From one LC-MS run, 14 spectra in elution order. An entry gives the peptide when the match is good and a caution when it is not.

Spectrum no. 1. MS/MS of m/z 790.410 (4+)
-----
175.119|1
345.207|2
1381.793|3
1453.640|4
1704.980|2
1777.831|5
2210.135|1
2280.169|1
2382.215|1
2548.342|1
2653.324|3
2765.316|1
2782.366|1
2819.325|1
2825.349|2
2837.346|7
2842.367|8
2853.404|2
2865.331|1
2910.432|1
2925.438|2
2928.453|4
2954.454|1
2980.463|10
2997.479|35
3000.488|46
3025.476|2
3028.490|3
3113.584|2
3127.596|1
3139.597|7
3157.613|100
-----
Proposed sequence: [TMTpro]-AETGNTAK[TMTpro]PARPPSESSSTASSSSSR
ID confidence: weak, 60%
Annotation:
ion	m/z
y_1	175.12
y_15	1453.64
y_18	1777.83
y_19	2210.14
y_21	2382.22
b_8	1381.79

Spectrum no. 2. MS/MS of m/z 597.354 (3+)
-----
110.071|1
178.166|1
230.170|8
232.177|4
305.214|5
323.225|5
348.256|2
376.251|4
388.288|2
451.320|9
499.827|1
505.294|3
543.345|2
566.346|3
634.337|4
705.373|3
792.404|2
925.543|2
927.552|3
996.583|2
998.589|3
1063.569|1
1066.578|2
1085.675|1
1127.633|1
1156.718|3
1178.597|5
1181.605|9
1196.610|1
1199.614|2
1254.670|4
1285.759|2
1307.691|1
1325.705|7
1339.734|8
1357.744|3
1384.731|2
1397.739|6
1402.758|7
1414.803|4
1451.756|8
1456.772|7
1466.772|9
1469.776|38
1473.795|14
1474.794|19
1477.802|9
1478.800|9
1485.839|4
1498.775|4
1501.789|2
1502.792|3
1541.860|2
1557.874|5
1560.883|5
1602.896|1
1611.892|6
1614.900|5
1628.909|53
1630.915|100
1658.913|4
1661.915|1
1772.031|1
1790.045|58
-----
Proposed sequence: [TMTpro]-AEEASK[TMTpro]DK[TMTpro]
ID confidence: strong, 90%
Molecular formula: C59[13C]21H135N13[15N]6O25
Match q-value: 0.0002
Protein: A-kinase anchor protein 12 (Akap12, Q5QD51)
Protein positions: 701-708
Annotation:
ion	m/z
y_1	451.32
y_2	566.35
y_3++	499.83
y_4	1085.68
y_4++	543.35
y_5	1156.72
y_6	1285.76
y_7	1414.80
b_1	376.25
b_2	505.29
b_3	634.34
b_4	705.37
b_5	792.40
b_7	1339.73
a_1	348.26
precursor	1790.05
cleaved tag	305.21

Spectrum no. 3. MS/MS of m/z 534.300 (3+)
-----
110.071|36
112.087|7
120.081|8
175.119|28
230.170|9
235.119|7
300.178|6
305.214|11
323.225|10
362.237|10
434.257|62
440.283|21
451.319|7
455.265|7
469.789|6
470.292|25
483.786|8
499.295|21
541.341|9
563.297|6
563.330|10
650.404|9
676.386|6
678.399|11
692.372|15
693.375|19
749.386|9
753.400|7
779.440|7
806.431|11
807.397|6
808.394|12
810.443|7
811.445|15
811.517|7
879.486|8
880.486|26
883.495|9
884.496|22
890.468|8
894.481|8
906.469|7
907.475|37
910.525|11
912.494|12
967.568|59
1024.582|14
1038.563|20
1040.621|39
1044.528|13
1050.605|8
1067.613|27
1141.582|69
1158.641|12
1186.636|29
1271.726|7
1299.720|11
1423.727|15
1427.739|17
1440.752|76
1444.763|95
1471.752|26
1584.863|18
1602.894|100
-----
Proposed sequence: [TMTpro]-RPHVDEFLQR
ID confidence: strong, 90%
Molecular formula: C65[13C]7H114N20[15N]2O19
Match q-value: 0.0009
Annotation:
ion	m/z
y_1	175.12
y_4	563.33
y_5	692.37
y_6	807.40
y_7	906.47
b_5++	455.27
b_6	1038.56
b_2-NH3	541.34
b_3-NH3	678.40
imm. H	110.07
imm. R-NH3	112.09
imm. F	120.08
cleaved tag	305.21

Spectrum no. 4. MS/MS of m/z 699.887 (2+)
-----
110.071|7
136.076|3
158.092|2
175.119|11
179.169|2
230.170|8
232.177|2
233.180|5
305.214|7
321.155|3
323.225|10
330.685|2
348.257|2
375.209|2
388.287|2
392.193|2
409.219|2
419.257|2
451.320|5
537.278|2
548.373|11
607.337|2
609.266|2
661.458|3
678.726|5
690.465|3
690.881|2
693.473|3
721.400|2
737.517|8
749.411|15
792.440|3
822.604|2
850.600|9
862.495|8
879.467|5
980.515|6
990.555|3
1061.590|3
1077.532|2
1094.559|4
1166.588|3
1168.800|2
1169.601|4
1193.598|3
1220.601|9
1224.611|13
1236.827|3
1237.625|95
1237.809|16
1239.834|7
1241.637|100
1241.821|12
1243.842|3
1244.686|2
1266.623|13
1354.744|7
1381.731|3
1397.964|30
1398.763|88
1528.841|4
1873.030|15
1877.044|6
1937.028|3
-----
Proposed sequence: [TMTpro]-NTSAAIQAYR
ID confidence: strong, 90%
Molecular formula: C54[13C]7H100N16[15N]2O19
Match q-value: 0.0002
Protein: Cell division cycle 23 (Cdc23, A0A8I6AB31)
Protein positions: 380-389
Annotation:
ion	m/z
y_1	175.12
y_3	409.22
y_4	537.28
y_6	721.40
y_7	792.44
y_8	879.47
y_9	980.52
b_1	419.26
b_3	607.34
b_5	749.41
b_6	862.50
b_7	990.56
b_8	1061.59
y_1-NH3	158.09
y_2-NH3	321.16
y_3-NH3	392.19
precursor-H2O++	690.88
precursor	1398.76
imm. Y	136.08
cleaved tag	305.21

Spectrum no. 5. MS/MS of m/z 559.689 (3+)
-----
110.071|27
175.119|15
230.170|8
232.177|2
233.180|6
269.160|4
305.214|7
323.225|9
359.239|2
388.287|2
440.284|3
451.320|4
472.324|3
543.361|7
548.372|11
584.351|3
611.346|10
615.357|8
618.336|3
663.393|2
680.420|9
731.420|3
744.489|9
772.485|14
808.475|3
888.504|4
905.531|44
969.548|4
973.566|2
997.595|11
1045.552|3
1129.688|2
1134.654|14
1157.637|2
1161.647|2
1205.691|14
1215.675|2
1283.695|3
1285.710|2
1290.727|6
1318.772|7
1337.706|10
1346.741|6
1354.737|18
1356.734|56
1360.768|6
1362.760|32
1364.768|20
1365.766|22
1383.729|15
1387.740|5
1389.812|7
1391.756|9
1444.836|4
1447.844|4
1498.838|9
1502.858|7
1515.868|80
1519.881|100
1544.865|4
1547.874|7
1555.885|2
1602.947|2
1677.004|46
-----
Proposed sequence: [TMTpro]-FSGTK[TMTpro]PK[TMTpro]
ID confidence: strong, 85%
Molecular formula: C59[13C]21H132N12[15N]6O19
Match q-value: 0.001
Protein: 2-hydroxyacylsphingosine 1-beta-galactosyltransferase (Ugt8, Q09426)
Protein positions: 323-329
Annotation:
ion	m/z
y_1	451.32
y_2	548.37
b_5	1129.69
cleaved tag	305.21

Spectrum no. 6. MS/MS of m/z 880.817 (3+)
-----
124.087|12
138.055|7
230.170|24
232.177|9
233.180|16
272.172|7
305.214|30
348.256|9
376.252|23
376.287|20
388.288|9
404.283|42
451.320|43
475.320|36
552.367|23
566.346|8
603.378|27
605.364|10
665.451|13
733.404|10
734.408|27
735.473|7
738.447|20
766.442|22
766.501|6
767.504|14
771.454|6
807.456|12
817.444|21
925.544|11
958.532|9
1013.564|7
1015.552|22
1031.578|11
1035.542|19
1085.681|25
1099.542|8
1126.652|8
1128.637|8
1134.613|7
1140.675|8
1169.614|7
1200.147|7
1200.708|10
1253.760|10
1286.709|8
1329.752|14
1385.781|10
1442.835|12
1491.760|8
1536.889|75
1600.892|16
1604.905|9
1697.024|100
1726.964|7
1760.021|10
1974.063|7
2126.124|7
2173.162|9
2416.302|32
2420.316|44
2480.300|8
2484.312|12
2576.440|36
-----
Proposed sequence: [TMTpro]-VAQYM[Oxidation]ADVLEDSK[TMTpro]DK[TMTpro]
ID confidence: very strong, 99%
Molecular formula: C97[13C]21H193N21[15N]6O37S
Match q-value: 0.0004
Protein: V-type proton ATPase subunit C 1 (Atp6v1c1, Q5FVI6)
Protein positions: 72-86
Annotation:
ion	m/z
y_1	451.32
y_2	566.35
y_4	1085.68
y_5	1200.71
y_6	1329.75
y_7	1442.84
y_8++	771.45
b_1	404.28
b_2	475.32
b_3	603.38
b_4	766.44
b_7	1099.54
y_12-CH4SO	1974.06
y_14-CH4SO	2173.16
b_7-CH4SO	1035.54
b_8-CH4SO	1134.61
b_11-CH4SO	1491.76
b_14-CH4SO	2126.12
a_1	376.29
a_4	738.45
cleaved tag	305.21

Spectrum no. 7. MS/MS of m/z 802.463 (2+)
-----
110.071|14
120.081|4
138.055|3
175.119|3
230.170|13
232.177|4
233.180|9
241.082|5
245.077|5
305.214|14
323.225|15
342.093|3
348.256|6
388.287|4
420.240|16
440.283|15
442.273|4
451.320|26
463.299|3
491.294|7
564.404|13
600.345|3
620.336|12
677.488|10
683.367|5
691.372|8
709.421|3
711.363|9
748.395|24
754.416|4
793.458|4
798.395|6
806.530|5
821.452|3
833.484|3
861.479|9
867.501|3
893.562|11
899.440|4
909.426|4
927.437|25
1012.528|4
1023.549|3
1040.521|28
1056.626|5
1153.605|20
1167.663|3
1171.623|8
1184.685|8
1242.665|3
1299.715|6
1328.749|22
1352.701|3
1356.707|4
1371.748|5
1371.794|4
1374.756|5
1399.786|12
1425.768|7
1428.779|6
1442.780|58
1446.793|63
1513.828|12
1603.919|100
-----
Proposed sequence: [TMTpro]-DQYSELLK[TMTpro]
ID confidence: very strong, 99%
Molecular formula: C60[13C]14H120N12[15N]4O22
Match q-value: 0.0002
Protein: Ecotropic viral integration site 5 (Evi5, A0A8I5ZM01)
Protein positions: 214-221
Annotation:
ion	m/z
y_1	451.32
y_2	564.40
y_3	677.49
y_4	806.53
y_5	893.56
y_6	1056.63
y_7	1184.69
b_1	420.24
b_3	711.36
b_4	798.40
b_5	927.44
b_6	1040.52
b_7	1153.61
y_7-NH3	1167.66
b_5-H2O	909.43
a_3	683.37
a_5	899.44
a_6	1012.53
precursor-H2O++	793.46
precursor	1603.92
cleaved tag	305.21

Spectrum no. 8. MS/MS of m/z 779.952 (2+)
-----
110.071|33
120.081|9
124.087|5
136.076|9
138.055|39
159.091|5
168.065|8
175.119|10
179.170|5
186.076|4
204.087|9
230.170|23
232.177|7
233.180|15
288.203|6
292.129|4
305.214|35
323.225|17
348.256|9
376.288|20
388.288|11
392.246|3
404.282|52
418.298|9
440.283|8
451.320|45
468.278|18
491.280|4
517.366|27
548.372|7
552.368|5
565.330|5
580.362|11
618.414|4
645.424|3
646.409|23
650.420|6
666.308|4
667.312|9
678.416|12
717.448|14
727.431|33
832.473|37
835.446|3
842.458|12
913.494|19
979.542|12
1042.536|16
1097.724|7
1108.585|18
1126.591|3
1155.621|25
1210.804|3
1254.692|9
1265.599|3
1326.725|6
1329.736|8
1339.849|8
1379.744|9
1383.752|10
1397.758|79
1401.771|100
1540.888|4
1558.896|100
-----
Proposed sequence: [TMTpro]-VIEADFEK[TMTpro]
ID confidence: very strong, 99%
Molecular formula: C59[13C]14H117N11[15N]4O21
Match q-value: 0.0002
Protein: Zinc transporter ZIP3 (Slc39a3, Q5U1X7)
Protein positions: 29-36
Annotation:
ion	m/z
y_1	451.32
y_2	580.36
y_3	727.43
y_4	842.46
y_5	913.49
y_6	1042.54
y_7	1155.62
b_1	404.28
b_2	517.37
b_3	646.41
b_4	717.45
b_5	832.47
b_6	979.54
b_7	1108.59
a_1	376.29
a_3	618.41
precursor	1558.90
imm. F	120.08
cleaved tag	305.21

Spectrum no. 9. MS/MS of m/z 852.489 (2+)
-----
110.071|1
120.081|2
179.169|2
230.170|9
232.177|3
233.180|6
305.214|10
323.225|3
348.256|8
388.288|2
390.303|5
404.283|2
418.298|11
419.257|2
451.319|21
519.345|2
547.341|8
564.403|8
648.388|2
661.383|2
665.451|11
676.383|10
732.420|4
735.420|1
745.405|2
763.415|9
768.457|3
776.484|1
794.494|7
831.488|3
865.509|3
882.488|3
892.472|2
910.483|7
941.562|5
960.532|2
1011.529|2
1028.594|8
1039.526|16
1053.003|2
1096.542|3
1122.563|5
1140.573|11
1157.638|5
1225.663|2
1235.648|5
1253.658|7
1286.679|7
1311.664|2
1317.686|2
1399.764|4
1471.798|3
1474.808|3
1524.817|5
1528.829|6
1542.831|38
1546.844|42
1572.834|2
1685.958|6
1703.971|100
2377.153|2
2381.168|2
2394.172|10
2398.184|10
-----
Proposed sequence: [TMTpro]-LEESFETLK[TMTpro]
ID confidence: very strong, 99%
Molecular formula: C65[13C]14H128N12[15N]4O24
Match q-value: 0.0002
Protein: Transmembrane and coiled-coil domain family 1 (Tmcc1, D3ZH14)
Protein positions: 516-524
Annotation:
ion	m/z
y_1	451.32
y_2	564.40
y_3	665.45
y_4	794.49
y_5	941.56
y_6	1028.59
y_7	1157.64
y_8	1286.68
b_1	418.30
b_2	547.34
b_3	676.38
b_4	763.42
b_5	910.48
b_6	1039.53
b_7	1140.57
b_8	1253.66
y_4-H2O	776.48
b_4-H2O	745.41
b_5-H2O	892.47
b_7-H2O	1122.56
b_8-H2O	1235.65
a_1	390.30
a_2	519.35
a_3	648.39
a_4	735.42
a_5	882.49
a_6	1011.53
a_8	1225.66
precursor	1703.97
imm. F	120.08
cleaved tag	305.21

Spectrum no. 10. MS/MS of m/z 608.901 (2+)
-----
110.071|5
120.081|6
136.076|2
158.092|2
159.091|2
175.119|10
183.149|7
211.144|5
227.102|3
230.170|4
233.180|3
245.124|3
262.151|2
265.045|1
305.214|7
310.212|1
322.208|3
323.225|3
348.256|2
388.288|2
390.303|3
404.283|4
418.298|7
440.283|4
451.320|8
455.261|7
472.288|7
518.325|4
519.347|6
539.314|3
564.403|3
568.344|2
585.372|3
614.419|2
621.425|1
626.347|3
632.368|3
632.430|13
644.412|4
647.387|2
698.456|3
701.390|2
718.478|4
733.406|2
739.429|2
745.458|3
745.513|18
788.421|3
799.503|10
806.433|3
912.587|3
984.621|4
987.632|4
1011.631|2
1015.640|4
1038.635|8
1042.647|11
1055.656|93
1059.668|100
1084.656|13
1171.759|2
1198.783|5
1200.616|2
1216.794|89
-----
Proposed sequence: [TMTpro]-TLLLPISR
ID confidence: moderate, 65%
Not ruled out: [TMTpro]-TLLPLISR [very weak, 5%]; [TMTpro]-LTLPLISR [very weak, 5%]
The order of two neighbouring residues is in doubt.
Annotation (best match):
ion	m/z
y_1	175.12
y_2	262.15
y_4	472.29
y_5	585.37
y_6	698.46
b_2	519.35
b_3	632.43
b_4	745.51
y_1-NH3	158.09
y_2-NH3	245.12
y_4-NH3	455.26
y_5-NH3	568.34
b_3-H2O	614.42
precursor	1216.79
cleaved tag	305.21

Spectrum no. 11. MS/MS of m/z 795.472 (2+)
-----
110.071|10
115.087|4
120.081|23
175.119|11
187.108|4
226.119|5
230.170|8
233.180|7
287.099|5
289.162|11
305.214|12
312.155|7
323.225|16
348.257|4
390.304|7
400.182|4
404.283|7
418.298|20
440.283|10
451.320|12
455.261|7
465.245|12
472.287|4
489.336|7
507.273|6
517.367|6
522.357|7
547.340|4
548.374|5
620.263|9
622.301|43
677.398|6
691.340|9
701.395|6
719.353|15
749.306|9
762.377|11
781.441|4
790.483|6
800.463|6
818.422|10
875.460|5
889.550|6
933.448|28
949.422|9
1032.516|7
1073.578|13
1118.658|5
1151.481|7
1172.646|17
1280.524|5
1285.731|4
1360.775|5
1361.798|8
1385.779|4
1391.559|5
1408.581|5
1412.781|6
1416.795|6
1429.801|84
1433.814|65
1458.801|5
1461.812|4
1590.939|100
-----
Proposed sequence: [TMTpro]-LVC[Carbamidomethyl]LVTGAPSIR
ID confidence: very strong, 99%
Molecular formula: C64[13C]7H125N17[15N]2O19S
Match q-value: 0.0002
Protein: Aspartate--tRNA ligase, mitochondrial (Dars2, Q3KRD0)
Protein positions: 587-598
Annotation:
ion	m/z
y_1	175.12
y_4	472.29
y_7	701.40
y_8	800.46
y_10	1073.58
y_11	1172.65
b_1	418.30
b_2	517.37
b_3	677.40
b_4	790.48
b_5	889.55
b_8	1118.66
y_4-NH3	455.26
a_1	390.30
cleaved tag	305.21

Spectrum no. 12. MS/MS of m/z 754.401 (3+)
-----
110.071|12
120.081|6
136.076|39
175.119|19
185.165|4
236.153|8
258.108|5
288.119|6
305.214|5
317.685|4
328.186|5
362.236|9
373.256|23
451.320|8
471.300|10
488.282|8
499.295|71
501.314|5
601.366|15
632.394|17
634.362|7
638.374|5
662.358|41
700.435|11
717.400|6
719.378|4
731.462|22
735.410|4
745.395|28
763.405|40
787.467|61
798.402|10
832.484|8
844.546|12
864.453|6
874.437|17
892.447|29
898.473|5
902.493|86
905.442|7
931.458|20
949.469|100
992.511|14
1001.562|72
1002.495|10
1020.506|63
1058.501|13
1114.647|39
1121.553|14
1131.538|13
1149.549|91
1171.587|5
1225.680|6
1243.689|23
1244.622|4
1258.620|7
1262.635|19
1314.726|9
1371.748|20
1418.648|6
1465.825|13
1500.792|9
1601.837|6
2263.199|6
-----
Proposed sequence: [TMTpro]-VLDVLC[Carbamidomethyl]SLC[Carbamidomethyl]VC[Carbamidomethyl]HGVAVR
ID confidence: strong, 90%
Molecular formula: C90[13C]7H166N26[15N]2O27S3
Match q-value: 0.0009
Protein: Ryanodine receptor 2 (Ryr2, B0LPN4)
Protein positions: 603-619
Annotation:
ion	m/z
y_1	175.12
y_5	501.31
y_6	638.37
y_7	798.40
b_3	632.39
b_4	731.46
b_5	844.55
imm. H	110.07
cleaved tag	305.21

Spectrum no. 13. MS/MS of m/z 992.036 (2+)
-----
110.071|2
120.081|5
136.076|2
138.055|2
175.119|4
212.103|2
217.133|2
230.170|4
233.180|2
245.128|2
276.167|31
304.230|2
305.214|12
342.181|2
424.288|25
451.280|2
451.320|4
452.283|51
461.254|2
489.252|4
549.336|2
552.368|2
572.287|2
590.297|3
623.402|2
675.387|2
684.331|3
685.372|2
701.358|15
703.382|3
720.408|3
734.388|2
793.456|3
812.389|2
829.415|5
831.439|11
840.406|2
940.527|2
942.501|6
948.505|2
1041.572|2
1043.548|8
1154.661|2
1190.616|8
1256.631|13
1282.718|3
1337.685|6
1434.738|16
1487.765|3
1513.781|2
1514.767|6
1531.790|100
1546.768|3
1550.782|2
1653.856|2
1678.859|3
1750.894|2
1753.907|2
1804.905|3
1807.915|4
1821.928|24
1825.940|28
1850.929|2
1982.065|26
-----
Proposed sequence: [TMTpro]-FPPFFTLQPNVDTR
ID confidence: very strong, 99%
Molecular formula: C88[13C]7H140N20[15N]2O24
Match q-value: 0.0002
Annotation:
ion	m/z
y_1	175.12
y_2	276.17
y_6	701.36
y_7	829.42
y_8	942.50
y_9	1043.55
y_10	1190.62
y_11	1337.69
y_12	1434.74
y_13	1531.79
b_1	452.28
b_2	549.34
b_4	793.46
b_5	940.53
b_6	1041.57
b_7	1154.66
b_8	1282.72
y_6-NH3	684.33
y_7-NH3	812.39
y_13-H2O	1513.78
y_13-NH3	1514.77
a_1	424.29
internal PN	212.10
internal PF-CO	217.13
internal PF	245.13
internal PPF	342.18
internal PPFF	489.25
internal PPFFT	590.30
internal PPFFTL	703.38
internal PFFTLQ	734.39
imm. F	120.08
cleaved tag	305.21

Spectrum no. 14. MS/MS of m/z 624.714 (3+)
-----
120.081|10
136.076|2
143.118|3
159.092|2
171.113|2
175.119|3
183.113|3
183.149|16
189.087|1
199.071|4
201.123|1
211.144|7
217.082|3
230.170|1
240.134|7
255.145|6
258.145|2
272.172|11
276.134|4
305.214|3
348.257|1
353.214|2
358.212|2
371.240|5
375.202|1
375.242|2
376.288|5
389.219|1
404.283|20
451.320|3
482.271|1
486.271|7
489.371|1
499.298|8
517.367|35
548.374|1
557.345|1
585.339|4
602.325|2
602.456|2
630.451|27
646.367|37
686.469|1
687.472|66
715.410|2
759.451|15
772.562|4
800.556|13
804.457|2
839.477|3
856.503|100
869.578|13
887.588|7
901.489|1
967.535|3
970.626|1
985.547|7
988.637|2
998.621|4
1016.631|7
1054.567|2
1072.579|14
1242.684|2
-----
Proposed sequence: [TMTpro]-VLLGLSEPIFQVPR
ID confidence: very strong, 99%
Molecular formula: C82[13C]7H147N19[15N]2O22
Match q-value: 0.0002
Protein: Mitofusin-1 (Mfn1, Q8R4Z9)
Protein positions: 544-557
Annotation:
ion	m/z
y_1	175.12
y_2	272.17
y_3	371.24
y_4	499.30
y_5	646.37
y_6	759.45
y_7	856.50
y_8	985.55
y_9	1072.58
y_11	1242.68
b_1	404.28
b_2	517.37
b_3	630.45
b_4	687.47
b_5	800.56
b_6	887.59
b_7	1016.63
y_2-NH3	255.15
y_4-NH3	482.27
y_7-NH3	839.48
y_8-H2O	967.54
y_9-H2O	1054.57
b_6-H2O	869.58
b_7-H2O	998.62
a_1	376.29
a_2	489.37
a_3	602.46
a_5	772.56
a_7	988.64
internal LG-CO	143.12
internal LG	171.11
internal LS-H2O	183.11
internal PI-CO	183.15
internal SE-CO	189.09
internal SE-H2O	199.07
internal LS	201.12
internal PI	211.14
internal SE	217.08
internal GLS-H2O	240.13
internal GLS	258.15
internal FQ	276.13
internal PIF	358.21
internal FQV	375.20
internal IFQ	389.22
internal PIFQ	486.27
internal PIFQV	585.34
imm. F	120.08
cleaved tag	305.21

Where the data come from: This sample is of Rattus norvegicus origin. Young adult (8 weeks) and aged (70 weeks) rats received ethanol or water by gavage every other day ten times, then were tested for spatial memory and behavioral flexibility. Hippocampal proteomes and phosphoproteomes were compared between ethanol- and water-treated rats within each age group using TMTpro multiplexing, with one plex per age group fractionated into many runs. Conditions of this sample: material: hippocampus; time: aged (70 weeks old at start); tmt mix: ethanol gavage and water gavage rats; fraction: 23. Protein digestion was performed with trypsin. The experiment used Q Exactive HF as its mass spectrometer.